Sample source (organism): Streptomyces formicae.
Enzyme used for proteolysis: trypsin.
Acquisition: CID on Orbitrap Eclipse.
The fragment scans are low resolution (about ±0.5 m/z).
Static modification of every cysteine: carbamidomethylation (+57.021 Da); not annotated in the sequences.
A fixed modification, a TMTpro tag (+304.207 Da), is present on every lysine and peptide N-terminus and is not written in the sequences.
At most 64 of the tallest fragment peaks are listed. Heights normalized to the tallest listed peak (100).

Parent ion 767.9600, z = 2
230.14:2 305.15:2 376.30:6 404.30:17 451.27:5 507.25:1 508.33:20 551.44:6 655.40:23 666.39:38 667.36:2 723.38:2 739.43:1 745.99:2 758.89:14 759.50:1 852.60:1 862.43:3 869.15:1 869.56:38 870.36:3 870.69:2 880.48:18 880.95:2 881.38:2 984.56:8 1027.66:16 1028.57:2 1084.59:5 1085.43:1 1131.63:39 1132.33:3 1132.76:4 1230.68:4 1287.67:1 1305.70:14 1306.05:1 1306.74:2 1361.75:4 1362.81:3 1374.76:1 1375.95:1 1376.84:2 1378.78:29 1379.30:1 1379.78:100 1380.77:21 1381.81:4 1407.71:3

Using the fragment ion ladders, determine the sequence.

For the precursor at m/z 767.9600 in charge state 2+, the neutral mass is 1533.905 Da.

y ladder, starting at 19.018 for water plus a proton, read from the C-terminus:
y1 451.27: +432.25 = K(+304.21)
y2 508.33: +57.06 = G
y3 655.40: +147.07 = F
y5 869.56: +214.16 = possibly D + V, or L/I + T (order not shown)
y6 984.56: +115.00 = D
y7 1131.63: +147.07 = F
Intact peptide (MH+) less the final y ion: 403.28 = V with the terminal +304.21

The b series goes from the N-terminus, and its starting value is a proton (1.007):
b1 404.30: +403.29 = V with the terminal +304.21
b2 551.44: +147.14 = F
b3 666.39: +114.95 = D
b5 880.48: +214.09 = possibly D + V, or L/I + T (order not shown)
b6 1027.66: +147.18 = F
b7 1084.59: +56.93 = G
Gap from the last b ion to MH+ - H2O: 432.31 = K(+304.21)

So far the sequence reads VFD<gap 214.09>FGK, with masses in place of the unread parts.

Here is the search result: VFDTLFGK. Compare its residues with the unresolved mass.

The gap of 214.09 is TL, calculated 214.132.
Calculated mass 1533.905 Da; observed 1533.905 Da.

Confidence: confident
Peaks accounted for: 376.30: a1, 404.30: b1, 451.27: y1, 508.33: y2, 551.44: b2, 655.40: y3, 666.39: b3, 667.36: b3 iso1, 758.89: precursor-H2O++, 862.43: b5-H2O, 869.56: y5, 870.36: y5 iso1, 880.48: b5, 984.56: y6, 1027.66: b6, 1028.57: b6 iso1, 1084.59: b7, 1085.43: b7 iso1, 1131.63: y7